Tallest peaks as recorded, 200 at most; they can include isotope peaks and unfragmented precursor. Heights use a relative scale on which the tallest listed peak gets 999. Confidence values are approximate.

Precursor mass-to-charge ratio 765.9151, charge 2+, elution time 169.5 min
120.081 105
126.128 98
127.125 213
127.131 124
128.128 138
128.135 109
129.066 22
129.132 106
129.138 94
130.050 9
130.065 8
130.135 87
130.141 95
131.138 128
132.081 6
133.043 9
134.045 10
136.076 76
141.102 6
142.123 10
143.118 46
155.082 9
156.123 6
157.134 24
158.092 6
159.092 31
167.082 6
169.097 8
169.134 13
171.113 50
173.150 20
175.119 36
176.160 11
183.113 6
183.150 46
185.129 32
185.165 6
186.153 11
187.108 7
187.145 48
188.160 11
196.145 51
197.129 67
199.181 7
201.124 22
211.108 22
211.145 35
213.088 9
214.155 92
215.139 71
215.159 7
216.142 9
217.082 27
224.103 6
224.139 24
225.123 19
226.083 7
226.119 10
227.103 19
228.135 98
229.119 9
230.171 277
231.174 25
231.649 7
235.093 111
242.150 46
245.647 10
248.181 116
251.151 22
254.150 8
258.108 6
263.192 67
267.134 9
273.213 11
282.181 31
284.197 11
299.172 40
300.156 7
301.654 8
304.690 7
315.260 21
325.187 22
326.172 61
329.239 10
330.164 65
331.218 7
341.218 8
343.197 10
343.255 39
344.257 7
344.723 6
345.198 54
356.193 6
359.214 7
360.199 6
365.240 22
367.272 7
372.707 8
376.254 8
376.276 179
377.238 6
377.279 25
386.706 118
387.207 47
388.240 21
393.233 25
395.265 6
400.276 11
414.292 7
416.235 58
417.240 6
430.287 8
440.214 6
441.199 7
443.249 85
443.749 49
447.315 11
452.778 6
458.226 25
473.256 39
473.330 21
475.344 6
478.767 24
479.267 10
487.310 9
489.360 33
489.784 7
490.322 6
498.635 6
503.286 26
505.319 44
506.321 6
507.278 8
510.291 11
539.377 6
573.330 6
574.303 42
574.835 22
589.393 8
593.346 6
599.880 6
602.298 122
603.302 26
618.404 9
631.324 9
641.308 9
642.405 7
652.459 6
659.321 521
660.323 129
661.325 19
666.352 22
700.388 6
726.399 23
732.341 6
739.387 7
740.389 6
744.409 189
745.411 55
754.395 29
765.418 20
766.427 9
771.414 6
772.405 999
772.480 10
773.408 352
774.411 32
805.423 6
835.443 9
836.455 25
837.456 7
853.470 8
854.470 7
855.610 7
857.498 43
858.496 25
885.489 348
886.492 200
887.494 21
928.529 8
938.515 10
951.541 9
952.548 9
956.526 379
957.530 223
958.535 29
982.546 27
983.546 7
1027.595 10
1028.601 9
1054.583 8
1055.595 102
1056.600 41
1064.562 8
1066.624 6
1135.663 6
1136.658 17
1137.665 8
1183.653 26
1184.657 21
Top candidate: [TMT6plex]-DAGEGLLAVQITD (high, 99%)
Elemental formula: C63[13C]4H112N15[15N]O24; Calculated mass: 1529.8140 Da; Explained intensity: 74%; Bond coverage: 12 of 12; Specificity: one end was not made by the enzyme; Residues the ladder does not order: none
Fragment assignments: [(126.128, "reporter ion"), (127.125, "reporter ion"), (127.131, "reporter ion"), (128.128, "reporter ion"), (128.135, "reporter ion"), (129.066, "internal AG"), (129.132, "reporter ion"), (129.138, "reporter ion"), (130.135, "reporter ion"), (130.141, "reporter ion"), (131.138, "reporter ion"), (134.045, "y1+"), (143.118, "internal GL-CO"), (157.134, "internal LA-CO"), (171.113, "internal GL"), (185.129, "internal LA"), (187.145, "internal IT-CO"), (197.129, "internal IT-H2O"), (214.155, "internal QI-CO"), (215.139, "internal IT"), (215.159, "internal QI-CO 13C"), (216.142, "internal IT 13C"), (217.082, "y2-H2O+"), (228.135, "internal VQ"), (230.171, "cleaved tag"), (231.174, "cleaved tag 13C"), (235.093, "y2+"), (242.150, "internal QI"), (258.108, "internal AGE"), (284.197, "internal GLL"), (299.172, "internal AVQ"), (300.156, "internal EGL"), (325.187, "internal QIT-H2O"), (330.164, "y3-H2O+"), (341.218, "internal VQI"), (343.197, "internal QIT"), (345.198, "b1+"), (388.240, "a2+"), (416.235, "b2+"), (417.240, "b2+ 13C"), (458.226, "y4-H2O+"), (473.256, "b3+"), (574.303, "a4+"), (602.298, "b4+"), (603.302, "b4+ 13C"), (631.324, "a5+"), (641.308, "b5-H2O+"), (659.321, "b5+"), (660.323, "b5+ 13C"), (661.325, "b5+ 13C2"), (744.409, "a6+"), (745.411, "a6+ 13C"), (754.395, "b6-H2O+"), (772.405, "b6+"), (773.408, "b6+ 13C"), (774.411, "b6+ 13C2"), (857.498, "a7+"), (858.496, "a7+ 13C"), (885.489, "b7+"), (886.492, "b7+ 13C"), (887.494, "b7+ 13C2"), (928.529, "a8+"), (938.515, "b8-H2O+"), (956.526, "b8+"), (957.530, "b8+ 13C"), (958.535, "b8+ 13C2"), (1027.595, "a9+"), (1028.601, "a9+ 13C"), (1055.595, "b9+"), (1056.600, "b9+ 13C"), (1183.653, "b10+"), (1184.657, "b10+ 13C")]

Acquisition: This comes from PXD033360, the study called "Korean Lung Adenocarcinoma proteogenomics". The sample comes from Homo sapiens. Conditions of this sample: material: lung tissue; clinical group: never-smoker lung adenocarcinoma without EGFR or ALK alteration; extract: tryptic peptides, high-pH reversed-phase fraction, global proteome; fraction: 20. Digestion of the proteins employed trypsin. Acquisition details: instrument Q Exactive, fragmentation HCD.